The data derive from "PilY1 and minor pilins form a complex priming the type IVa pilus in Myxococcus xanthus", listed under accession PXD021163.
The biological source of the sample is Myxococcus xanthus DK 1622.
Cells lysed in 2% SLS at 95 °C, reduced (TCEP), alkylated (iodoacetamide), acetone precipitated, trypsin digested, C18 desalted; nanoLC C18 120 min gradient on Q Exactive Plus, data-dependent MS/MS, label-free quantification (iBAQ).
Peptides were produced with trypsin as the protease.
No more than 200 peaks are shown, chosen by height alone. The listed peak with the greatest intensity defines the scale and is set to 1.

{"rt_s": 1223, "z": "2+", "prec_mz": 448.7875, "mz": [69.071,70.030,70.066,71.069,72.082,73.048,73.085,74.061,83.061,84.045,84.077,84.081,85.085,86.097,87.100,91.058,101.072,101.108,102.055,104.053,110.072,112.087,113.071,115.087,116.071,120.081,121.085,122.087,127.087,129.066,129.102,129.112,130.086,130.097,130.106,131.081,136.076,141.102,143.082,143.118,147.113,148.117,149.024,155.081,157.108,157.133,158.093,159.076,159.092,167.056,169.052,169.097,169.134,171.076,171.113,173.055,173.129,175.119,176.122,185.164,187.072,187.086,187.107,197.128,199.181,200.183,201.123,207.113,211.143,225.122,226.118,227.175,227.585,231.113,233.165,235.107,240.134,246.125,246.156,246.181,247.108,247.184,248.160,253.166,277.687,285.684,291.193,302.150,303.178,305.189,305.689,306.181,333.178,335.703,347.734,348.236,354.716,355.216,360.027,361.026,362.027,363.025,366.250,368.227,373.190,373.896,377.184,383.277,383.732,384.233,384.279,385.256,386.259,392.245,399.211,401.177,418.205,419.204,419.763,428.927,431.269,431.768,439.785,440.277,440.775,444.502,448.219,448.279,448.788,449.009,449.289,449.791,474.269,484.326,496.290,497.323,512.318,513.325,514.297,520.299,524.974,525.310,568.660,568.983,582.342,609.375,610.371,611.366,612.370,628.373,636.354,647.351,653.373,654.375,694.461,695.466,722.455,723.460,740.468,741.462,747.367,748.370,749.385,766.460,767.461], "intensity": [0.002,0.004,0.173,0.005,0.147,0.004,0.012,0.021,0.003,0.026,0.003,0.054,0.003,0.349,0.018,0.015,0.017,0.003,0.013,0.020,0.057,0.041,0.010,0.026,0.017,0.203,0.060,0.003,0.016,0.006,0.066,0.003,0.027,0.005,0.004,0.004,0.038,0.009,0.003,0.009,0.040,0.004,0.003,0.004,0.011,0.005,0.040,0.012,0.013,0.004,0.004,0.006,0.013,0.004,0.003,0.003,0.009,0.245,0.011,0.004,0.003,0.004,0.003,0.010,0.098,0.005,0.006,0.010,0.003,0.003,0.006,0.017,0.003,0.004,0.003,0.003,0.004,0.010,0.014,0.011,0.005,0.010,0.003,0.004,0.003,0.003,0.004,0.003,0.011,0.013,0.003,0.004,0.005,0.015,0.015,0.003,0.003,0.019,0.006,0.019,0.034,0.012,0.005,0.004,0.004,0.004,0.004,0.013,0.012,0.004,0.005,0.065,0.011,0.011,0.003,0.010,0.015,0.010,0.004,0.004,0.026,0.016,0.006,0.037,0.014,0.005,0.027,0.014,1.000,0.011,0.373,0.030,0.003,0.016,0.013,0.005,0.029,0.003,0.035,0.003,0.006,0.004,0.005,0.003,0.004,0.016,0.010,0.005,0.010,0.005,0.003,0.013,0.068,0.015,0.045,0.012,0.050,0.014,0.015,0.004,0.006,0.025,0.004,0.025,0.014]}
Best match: LIREPLR
Match confidence: near certain, 98%
Modifications: none | Formula: C40H73N13O10 | Calculated mass: 895.5603 Da | Precursor mass error: +0.1 ppm | Share of listed intensity explained: 66% | Source protein: Enoyl-CoA hydratase/isomerase family protein (MXAN_7157, Q1CWF3) | Taxon: Myxococcus xanthus
Ion assignments:
ion	m/z
P immonium	70.066
P immonium isotope	71.069
E-H2O immonium	84.045
L/I immonium	86.097
L/I immonium isotope	87.100
E immonium	102.055
R-NH3 immonium	112.087
R immonium	129.112
y1-H2O	157.108
y1-NH3	158.093
y1	175.119
y1 isotope	176.122
a2	199.181
a2 isotope	200.183
int. PL	211.143
b2	227.175
b5^2+	305.189
b5^2+ isotope	305.689
y5^2+	335.703
b3-NH3	366.250
y3-NH3	368.227
b3	383.277
y6-NH3^2+	383.732
y6-NH3^2+ isotope	384.233
b3 isotope	384.279
y3	385.256
y3 isotope	386.259
y6^2+	392.245
parent-H2O^2+	439.785
parent-NH3^2+	440.277
parent-NH3^2+ isotope	440.775
parent^2+	448.788
parent^2+ isotope	449.289
parent^2+ 2nd isotope	449.791
a4	484.326
y4-H2O	496.290
b4	512.318
b4 isotope	513.325
y4	514.297
b5	609.375
y5-NH3	653.373
y5-NH3 isotope	654.375
a6	694.461
a6 isotope	695.466
b6	722.455
b6 isotope	723.460
y6-NH3	766.460
y6-NH3 isotope	767.461